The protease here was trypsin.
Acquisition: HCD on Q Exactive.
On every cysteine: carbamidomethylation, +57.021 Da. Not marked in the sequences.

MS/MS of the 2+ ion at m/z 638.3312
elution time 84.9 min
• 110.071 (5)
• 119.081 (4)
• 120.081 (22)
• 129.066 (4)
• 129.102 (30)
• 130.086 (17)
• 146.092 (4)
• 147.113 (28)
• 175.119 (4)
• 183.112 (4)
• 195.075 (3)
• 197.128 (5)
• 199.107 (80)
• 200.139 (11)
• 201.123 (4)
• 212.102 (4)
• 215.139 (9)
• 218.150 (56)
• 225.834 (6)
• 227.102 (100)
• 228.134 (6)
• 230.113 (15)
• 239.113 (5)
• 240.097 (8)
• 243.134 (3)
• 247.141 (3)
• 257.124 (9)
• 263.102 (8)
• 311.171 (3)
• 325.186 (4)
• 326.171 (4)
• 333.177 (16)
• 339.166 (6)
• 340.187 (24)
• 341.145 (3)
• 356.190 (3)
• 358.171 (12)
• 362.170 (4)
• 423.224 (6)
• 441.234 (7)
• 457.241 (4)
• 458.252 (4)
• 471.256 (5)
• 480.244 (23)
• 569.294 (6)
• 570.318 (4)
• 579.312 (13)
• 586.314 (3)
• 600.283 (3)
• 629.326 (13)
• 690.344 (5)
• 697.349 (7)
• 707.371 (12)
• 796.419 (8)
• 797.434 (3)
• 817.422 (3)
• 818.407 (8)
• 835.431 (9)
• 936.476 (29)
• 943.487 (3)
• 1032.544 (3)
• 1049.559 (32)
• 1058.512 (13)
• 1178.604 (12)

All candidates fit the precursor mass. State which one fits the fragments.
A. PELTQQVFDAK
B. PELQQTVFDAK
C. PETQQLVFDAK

Best fit: A
The b and y ion matches total 18 for A, 14 for B and 12 for C.

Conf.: high
Annotated peaks:
| m/z | ion |
|---|---|
| 227.102 | b2 |
| 199.107 | a2 |
| 218.150 | y2 |
| 1049.559 | y9 |
| 129.102 | y1-H2O |
| 936.476 | y8 |
| 147.113 | y1 |
| 340.187 | b3 |
| 480.244 | y4 |
| 120.081 | imm(F) |
| 130.086 | y1-NH3 |
| 333.177 | y3 |
| 230.113 | internal TQ |
| 1058.512 | b9 |
| 579.312 | y5 |
| 629.326 | parent-H2O 2+ |
| 1178.604 | y10 |
| 707.371 | y6 |
| 358.171 | internal TQQ |
| 200.139 | y2-H2O |
| 835.431 | y7 |
| 257.124 | internal QQ |
| 215.139 | internal LT |
| 263.102 | internal FD |
| 818.407 | y7-NH3 |
| 796.419 | b7 |
| 697.349 | b6 |
| 441.234 | b4 |
| 423.224 | b4-H2O |
| 569.294 | b5 |
| 228.134 | internal QV |
| 690.344 | y6-NH3 |
| 197.128 | internal LT-H2O |
| 471.256 | internal LTQQ |
| 457.241 | internal TQQV |
| 362.170 | internal VFD |
| 201.123 | y2-NH3 |
| 212.102 | internal TQ-H2O |
| 243.134 | internal EL |
| 817.422 | y7-H2O |
| 943.487 | b8 |
| 356.190 | internal QQV |
| 1032.544 | y9-NH3 |